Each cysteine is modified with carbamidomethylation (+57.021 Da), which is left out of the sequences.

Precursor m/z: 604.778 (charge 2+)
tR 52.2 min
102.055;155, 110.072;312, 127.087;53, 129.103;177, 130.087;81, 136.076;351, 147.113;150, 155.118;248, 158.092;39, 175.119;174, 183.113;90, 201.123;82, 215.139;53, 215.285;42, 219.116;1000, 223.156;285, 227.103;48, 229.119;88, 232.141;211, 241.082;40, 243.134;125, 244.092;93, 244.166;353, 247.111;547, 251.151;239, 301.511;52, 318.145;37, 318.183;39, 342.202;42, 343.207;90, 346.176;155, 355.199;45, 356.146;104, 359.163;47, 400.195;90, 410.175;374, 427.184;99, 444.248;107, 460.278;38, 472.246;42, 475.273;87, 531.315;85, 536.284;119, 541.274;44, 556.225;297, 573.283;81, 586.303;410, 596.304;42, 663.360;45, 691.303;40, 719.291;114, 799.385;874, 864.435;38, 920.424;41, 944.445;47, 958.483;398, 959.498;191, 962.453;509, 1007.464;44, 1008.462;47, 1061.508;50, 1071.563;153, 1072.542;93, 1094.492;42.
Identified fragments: 147.113 [y1 +K] | 244.166 [y2 +P] | 444.248 [y4 +AE] | 573.283 [y5 +E] | 799.385 [y7 +PE] | 400.195 [y7 2+] | 962.453 [y8 +Y] | 1061.508 [y9 +V] | 247.111 [b2 +M(ox)V] | 410.175 [b3 +Y] | 129.103 [y1-H2O] | 130.087 [y1-NH3] | 355.199 [y3-H2O] | 944.445 [y8-H2O] | 183.113 [b2-CH4SO] | 346.176 [b3-CH4SO] | 219.116 [a2] | 227.103 [int PE] | 356.146 [int PEE] | 427.184 [int PEEA] | 556.225 [int PEEAE] | 102.055 [immonium E] | 136.076 [immonium Y]
Assignment: M(ox)VYPEEAEPK
P(correct): 0.99
Modified residues: oxidation on M1; Calculated mass: 1207.5431 Da; Bonds covered: 7 of 9; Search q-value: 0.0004; Measured neutral mass: 1207.541 Da; Peptide ends: one end was not made by the enzyme; Stretches of unproven order: P4-E5, A7-E8

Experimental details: Sample details: organism: Gallus gallus; fraction: high-pH fraction 7. Digestion enzyme: trypsin. Note that the data were acquired on Q Exactive with HCD fragmentation.